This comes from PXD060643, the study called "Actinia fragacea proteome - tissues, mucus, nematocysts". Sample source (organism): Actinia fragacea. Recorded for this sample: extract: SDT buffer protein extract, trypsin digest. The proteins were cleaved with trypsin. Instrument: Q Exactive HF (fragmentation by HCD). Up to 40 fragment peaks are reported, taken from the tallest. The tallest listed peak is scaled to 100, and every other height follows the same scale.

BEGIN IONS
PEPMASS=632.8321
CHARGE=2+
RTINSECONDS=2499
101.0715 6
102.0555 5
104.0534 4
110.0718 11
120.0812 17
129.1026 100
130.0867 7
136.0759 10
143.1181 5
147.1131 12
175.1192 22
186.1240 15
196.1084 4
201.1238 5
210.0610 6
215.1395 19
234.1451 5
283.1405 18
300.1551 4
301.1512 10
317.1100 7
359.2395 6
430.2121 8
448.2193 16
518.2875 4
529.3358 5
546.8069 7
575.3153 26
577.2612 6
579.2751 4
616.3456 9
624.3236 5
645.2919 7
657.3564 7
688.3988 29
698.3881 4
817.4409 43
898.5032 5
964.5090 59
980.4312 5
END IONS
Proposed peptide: DGKFELSELAR
ID confidence: 99%
Calculated mass: 1263.6459 Da
Intensity explained: 54%
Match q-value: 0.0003
Source protein: Calbindin-32-like isoform X1 (LOC116306424, A0A6P8J2P9)
Position in protein: 163-173
Measured neutral mass: 1263.650 Da
Order not shown by the fragments: D1-G2, S7-E8, L9-A10
Annotated peaks: 964.5090 -> y8, 817.4409 -> y7, 688.3988 -> y6, 575.3153 -> y5, 175.1192 -> y1, 283.1405 -> b3-H2O, 120.0812 -> F immonium, 448.2193 -> b4, 186.1240 -> int GK, 301.1512 -> b3, 430.2121 -> b4-H2O, 546.8069 -> y9 2+, 359.2395 -> y3, 577.2612 -> b5, 624.3236 -> prec-NH3 2+, 201.1238 -> int LS, 102.0555 -> E immonium